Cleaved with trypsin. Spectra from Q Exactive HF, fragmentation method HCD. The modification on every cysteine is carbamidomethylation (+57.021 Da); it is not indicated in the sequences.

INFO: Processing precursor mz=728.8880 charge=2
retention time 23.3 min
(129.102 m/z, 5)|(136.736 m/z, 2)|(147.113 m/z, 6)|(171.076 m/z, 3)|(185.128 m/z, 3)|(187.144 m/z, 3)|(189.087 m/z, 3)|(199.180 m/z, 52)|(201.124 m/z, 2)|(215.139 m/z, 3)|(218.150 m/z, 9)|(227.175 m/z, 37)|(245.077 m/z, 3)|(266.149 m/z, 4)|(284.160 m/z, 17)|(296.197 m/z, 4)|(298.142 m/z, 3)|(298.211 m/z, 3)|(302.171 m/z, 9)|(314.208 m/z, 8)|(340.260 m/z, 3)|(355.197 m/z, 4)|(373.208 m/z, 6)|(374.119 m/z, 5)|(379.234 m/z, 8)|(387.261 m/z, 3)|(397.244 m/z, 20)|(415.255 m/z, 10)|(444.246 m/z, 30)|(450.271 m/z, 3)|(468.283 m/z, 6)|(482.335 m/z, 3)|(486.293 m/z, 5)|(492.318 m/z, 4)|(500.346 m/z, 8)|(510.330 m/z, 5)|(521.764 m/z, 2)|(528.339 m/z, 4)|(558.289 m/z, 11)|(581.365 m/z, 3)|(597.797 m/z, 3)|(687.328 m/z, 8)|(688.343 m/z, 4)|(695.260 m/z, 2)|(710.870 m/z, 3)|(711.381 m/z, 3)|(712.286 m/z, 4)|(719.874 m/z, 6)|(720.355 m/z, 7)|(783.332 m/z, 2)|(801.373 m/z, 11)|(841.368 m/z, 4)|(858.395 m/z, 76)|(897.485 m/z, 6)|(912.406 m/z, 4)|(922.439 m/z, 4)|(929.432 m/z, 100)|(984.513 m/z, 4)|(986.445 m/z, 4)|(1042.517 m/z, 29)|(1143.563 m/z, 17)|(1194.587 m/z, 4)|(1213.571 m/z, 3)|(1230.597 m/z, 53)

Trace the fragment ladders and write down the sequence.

Precursor: m/z 728.8880; charge: 2+; neutral mass: 1455.761 Da.

y ladder, starting at 19.018 for water plus a proton, read from the C-terminus:
y1 147.113: +128.095 = K
y2 218.150: +71.037 = A
y4 444.246: +226.096 = a gap that could be E + P
y5 558.289: +114.043 = N
y6 687.328: +129.039 = E
y7 801.373: +114.045 = N
y8 858.395: +57.022 = G
y9 929.432: +71.037 = A
y10 1042.517: +113.085 = L/I
y11 1143.563: +101.046 = T
y12 1230.597: +87.034 = S
The whole peptide (MH+) lies 226.17 above the last y ion, matching perhaps L/I + L/I

b series | from N-terminus | start H+ (1.007):
b2 227.175: +226.168 = perhaps L/I + L/I
b3 314.208: +87.033 = S
b4 415.255: +101.047 = T
b5 528.339: +113.084 = L/I

Partial sequence: <gap 226.168>STLAGNEN<gap 226.096>AK. Leu and Ile weigh the same, so both are written L.

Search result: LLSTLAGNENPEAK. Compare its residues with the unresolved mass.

The gap of 226.168 is LL, calculated 226.168.
The gap of 226.096 is PE, calculated 226.095.
Calculated mass 1455.757 Da; observed 1455.761 Da.

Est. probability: 99%
Ion assignments: 129.102 (y1-H2O), 147.113 (y1), 171.076 (int. ST-H2O), 185.128 (int. LA), 187.144 (int. TL-CO), 189.087 (int. ST), 199.180 (a2), 201.124 (y2-NH3), 215.139 (int. TL), 218.150 (y2), 227.175 (b2), 284.160 (int. LST-H2O), 296.197 (b3-H2O), 298.142 (int. PEA), 302.171 (int. LST), 314.208 (b3), 373.208 (int. STLA), 387.261 (a4), 397.244 (b4-H2O), 415.255 (b4), 444.246 (y4), 500.346 (a5), 510.330 (b5-H2O), 521.764 (y10²⁺), 528.339 (b5), 558.289 (y5), 581.365 (b6-H2O), 687.328 (y6), 719.874 (parent-H2O²⁺), 801.373 (y7), 841.368 (y8-NH3), 858.395 (y8), 912.406 (y9-NH3), 929.432 (y9), 1042.517 (y10), 1143.563 (y11), 1213.571 (y12-NH3), 1230.597 (y12)